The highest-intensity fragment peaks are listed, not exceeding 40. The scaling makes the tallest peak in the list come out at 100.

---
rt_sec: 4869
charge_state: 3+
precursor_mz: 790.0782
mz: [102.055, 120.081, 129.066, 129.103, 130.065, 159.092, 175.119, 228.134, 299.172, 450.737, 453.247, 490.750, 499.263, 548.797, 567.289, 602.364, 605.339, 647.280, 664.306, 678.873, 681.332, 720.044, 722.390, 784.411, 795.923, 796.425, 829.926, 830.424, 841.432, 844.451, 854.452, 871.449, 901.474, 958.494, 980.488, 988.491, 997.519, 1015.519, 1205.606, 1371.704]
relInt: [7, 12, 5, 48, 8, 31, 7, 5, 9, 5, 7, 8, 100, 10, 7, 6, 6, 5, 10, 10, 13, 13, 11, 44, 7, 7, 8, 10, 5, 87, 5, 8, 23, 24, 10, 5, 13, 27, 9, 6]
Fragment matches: 175.119 is y1, 450.737 is y7++, 997.519 is y8, 499.263 is y8++, 548.797 is y9++, 605.339 is y10++, 678.873 is y11++, 722.390 is y12++, 795.923 is y13++, 844.451 is y14++, 901.474 is y15++, 958.494 is y16++, 1015.519 is y17++, 720.044 is y18+++, 453.247 is b4, 567.289 is b5, 681.332 is b6, 1371.704 is b12, 980.488 is y8-NH3, 490.750 is y8-NH3++, 664.306 is b6-NH3, 102.055 is imm E, 120.081 is imm F, 796.425 is y13++ iso1
Call: [-17.0265]-QVKNNNPFSFLVPPQESQRR
Certainty: 0.99
Modifications: cyclisation to pyroglutamate on the N-terminus | Molecular formula: C105H162N32O31 | Monoisotopic mass: 2367.2084 Da | Explained intensity: 67% | Cleavages seen: 13 of 19 | Order not shown by the fragments: Q1-V2, P14-R19

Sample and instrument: Sample details: material: tempeh; extract: SDS lysate, S-Trap tryptic peptides. Digestion: trypsin. For these measurements the instrument was Orbitrap Exploris 480 and fragmentation was done by HCD.